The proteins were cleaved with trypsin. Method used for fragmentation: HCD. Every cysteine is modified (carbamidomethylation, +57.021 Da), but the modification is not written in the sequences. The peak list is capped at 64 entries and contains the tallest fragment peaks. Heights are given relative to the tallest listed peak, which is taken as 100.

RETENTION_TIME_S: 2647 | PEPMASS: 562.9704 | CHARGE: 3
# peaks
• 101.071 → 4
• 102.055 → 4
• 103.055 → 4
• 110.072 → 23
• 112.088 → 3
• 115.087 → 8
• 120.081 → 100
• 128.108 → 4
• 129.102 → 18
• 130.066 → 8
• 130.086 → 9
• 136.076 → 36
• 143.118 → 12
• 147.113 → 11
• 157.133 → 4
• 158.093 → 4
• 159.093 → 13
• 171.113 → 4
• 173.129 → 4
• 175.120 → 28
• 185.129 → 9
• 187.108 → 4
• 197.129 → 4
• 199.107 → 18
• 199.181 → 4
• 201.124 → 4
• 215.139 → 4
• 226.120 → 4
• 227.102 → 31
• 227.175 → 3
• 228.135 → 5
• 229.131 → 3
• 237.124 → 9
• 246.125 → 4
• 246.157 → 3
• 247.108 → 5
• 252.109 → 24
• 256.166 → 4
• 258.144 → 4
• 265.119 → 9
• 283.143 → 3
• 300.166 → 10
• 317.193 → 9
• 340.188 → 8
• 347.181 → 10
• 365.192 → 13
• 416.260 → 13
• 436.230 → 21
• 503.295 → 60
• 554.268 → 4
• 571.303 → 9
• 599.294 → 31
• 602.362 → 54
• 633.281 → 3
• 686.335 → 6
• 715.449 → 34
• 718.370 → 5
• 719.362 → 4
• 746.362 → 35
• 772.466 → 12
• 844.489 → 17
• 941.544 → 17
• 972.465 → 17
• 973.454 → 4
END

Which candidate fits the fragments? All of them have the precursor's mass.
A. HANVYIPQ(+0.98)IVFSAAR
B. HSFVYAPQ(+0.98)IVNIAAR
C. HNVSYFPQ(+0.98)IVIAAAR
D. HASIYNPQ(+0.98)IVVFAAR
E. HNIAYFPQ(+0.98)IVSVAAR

The answer is E, HNIAYFPQ(+0.98)IVSVAAR. Per candidate, the matched b and y ions number 3 for A, 3 for B, 4 for C, 4 for D and 15 for E.

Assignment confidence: very high, 99%
Peak assignments:
110.072 imm H
112.088 imm R-NH3
120.081 imm F
136.076 imm Y
143.118 int VA-CO
157.133 int IA-CO
158.093 y1-NH3+
171.113 int VA
175.120 y1+
185.129 int IA
187.108 int VS
199.107 int PQ(+0.98)-CO
227.102 int PQ(+0.98)
228.135 int NI
229.131 y2-NH3+
246.157 y2+
252.109 b2+
258.144 int SVA
300.166 y3-NH3+
317.193 y3+
340.188 int PQ(+0.98)I
347.181 b3-H2O+
365.192 b3+
416.260 y4+
436.230 b4+
503.295 y5+
571.303 a5+
599.294 b5+
602.362 y6+
715.449 y7+
718.370 a6+
746.362 b6+
844.489 y8+
941.544 y9+
972.465 b8+